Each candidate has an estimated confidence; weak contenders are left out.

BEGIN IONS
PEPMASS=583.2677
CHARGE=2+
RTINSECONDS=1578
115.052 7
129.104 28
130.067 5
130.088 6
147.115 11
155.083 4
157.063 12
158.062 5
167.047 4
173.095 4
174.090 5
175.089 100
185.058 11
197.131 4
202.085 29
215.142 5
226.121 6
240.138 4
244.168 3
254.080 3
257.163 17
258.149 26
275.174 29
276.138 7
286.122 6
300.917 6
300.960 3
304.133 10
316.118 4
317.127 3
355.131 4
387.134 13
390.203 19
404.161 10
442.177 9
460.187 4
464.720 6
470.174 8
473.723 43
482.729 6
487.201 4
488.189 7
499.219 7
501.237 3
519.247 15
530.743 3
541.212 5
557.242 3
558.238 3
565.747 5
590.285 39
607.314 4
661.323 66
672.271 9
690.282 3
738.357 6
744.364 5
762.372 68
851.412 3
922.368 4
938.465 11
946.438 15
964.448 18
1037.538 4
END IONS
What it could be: {"SNW[+15.9949]TAAEDQK": "90%"}
Mods: oxidation on W3
Chemical formula: C48H72N14O20
Mass error: +13.8 ppm
Matched intensity: 67%
Backbone bonds with an ion: 8 of 9
From protein: Trigger factor (tig, A0ABM9UZM0)
Residues: 2-11
Neutral mass: 1164.521 Da
Residues whose order the peaks leave open: S1-N2
Ion assignments: 762.372 [y7], 661.323 [y6], 473.723 [y8-H2O++], 590.285 [y5], 202.085 [b2], 275.174 [y2], 129.104 [y1-H2O], 258.149 [y2-NH3], 390.203 [y3], 964.448 [y8], 257.163 [y2-H2O], 519.247 [y4], 946.438 [y8-H2O], 387.134 [b3-NH3], 185.058 [b2-NH3], 147.115 [y1], 404.161 [b3], 304.133 [int. W[+15.9949]T], 276.138 [int. W[+15.9949]T-CO], 488.189 [b4-NH3], 286.122 [int. W[+15.9949]T-H2O], 482.729 [y8++], 130.088 [y1-NH3], 744.364 [y7-H2O], 174.090 [a2], 155.083 [int. TA-H2O], 173.095 [int. TA], 487.201 [b4-H2O], 316.118 [int. AED], 317.127 [int. NW[+15.9949]], 501.237 [y4-H2O], 530.743 [y9-H2O++], 558.238 [b5-H2O]

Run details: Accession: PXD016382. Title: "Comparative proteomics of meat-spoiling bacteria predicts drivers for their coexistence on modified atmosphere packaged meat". Conditions of this sample: material: bacterial cells; medium: meat simulation medium; time: exponential growth phase. Cleaved with trypsin. The measurements used Q Exactive HF-X as the mass spectrometer and HCD for fragmentation.